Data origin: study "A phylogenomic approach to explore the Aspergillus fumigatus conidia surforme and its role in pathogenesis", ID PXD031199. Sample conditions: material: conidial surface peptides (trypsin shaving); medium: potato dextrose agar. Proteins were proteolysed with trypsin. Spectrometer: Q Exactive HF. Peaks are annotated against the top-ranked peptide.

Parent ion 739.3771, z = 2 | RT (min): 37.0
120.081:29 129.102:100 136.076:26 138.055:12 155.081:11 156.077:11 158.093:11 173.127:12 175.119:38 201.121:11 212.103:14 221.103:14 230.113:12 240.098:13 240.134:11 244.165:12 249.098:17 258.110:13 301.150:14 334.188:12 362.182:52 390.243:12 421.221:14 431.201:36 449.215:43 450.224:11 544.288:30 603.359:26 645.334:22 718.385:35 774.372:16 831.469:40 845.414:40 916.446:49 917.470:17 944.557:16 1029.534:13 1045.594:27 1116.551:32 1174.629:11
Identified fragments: 175.119 = y(1) | 645.334 = y(7) | 774.372 = y(8) | 845.414 = y(9) | 916.446 = y(10) | 1029.534 = y(11) | 1116.551 = y(12) | 362.182 = b(3) | 449.215 = b(4) | 158.093 = y(1)-NH3 | 431.201 = b(4)-H2O | 544.288 = b(5)-H2O | 334.188 = a(3) | 421.221 = a(4) | 155.081 = int GP | 173.127 = int SI-CO | 201.121 = int SI | 240.098 = int AEG-H2O | 258.110 = int AEG
Hits:
1. [Gln->pyro-Glu]-QIHSIAAEGGTGPTR: probable, 90%
Modified residues: cyclisation to pyroglutamate on the N-terminus
Chemical formula: C62H100N20O22
Monoisotopic mass: 1476.7321 Da
Precursor mass error: +5.1 ppm
Share of listed intensity explained: 50%
Bond coverage: 7 of 14
Measured neutral mass: 1476.740 Da